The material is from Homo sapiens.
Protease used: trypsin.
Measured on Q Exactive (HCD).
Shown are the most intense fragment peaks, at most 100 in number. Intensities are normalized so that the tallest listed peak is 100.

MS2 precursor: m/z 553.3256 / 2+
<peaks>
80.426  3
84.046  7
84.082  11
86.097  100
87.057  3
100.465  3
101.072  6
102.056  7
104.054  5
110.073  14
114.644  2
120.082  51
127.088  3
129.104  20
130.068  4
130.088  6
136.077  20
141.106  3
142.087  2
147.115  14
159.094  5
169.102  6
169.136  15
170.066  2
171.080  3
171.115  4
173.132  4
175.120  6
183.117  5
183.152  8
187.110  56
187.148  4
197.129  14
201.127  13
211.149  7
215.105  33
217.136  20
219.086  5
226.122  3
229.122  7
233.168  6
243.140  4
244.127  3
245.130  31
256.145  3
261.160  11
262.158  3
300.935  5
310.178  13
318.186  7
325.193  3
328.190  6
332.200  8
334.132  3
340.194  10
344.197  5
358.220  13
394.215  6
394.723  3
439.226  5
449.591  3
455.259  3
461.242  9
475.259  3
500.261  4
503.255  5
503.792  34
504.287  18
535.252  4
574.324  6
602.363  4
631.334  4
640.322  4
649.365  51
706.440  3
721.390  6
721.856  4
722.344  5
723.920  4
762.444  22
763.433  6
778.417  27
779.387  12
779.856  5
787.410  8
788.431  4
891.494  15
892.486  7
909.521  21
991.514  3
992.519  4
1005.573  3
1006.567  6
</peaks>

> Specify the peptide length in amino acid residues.
It contains 9 residues.

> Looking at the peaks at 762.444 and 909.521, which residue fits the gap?
The spacing of 147.077 matches phenylalanine (F), whose residue mass is 147.068.

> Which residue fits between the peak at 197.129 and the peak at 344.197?
Measured gap 147.068 versus residue mass 147.068: a match to phenylalanine (F).

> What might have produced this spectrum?
1) VPFLPLEYK, probability 99%

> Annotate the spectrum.
* 147.12 = y1+ +K
* 310.18 = y2+ +Y
* 439.23 = y3+ +E
* 649.37 = y5+ +PL
* 762.44 = y6+ +L
* 909.52 = y7+ +F
* 455.26 = y7++
* 1006.57 = y8+ +P
* 503.79 = y8++
* 197.13 = b2+ +VP
* 344.20 = b3+ +F
* 129.10 = y1-H2O+
* 130.09 = y1-NH3+
* 631.33 = y5-H2O+
* 891.49 = y7-H2O+
* 892.49 = y7-NH3+
* 169.14 = a2+
* 217.14 = int PF-CO
* 233.17 = int FL-CO
* 245.13 = int PF
* 261.16 = int FL
* 503.26 = int PLEY
* 84.05 = immonium E-H2O
* 84.08 = immonium K-NH3
* 86.10 = immonium L/I
* 102.06 = immonium E
* 120.08 = immonium F
* 136.08 = immonium Y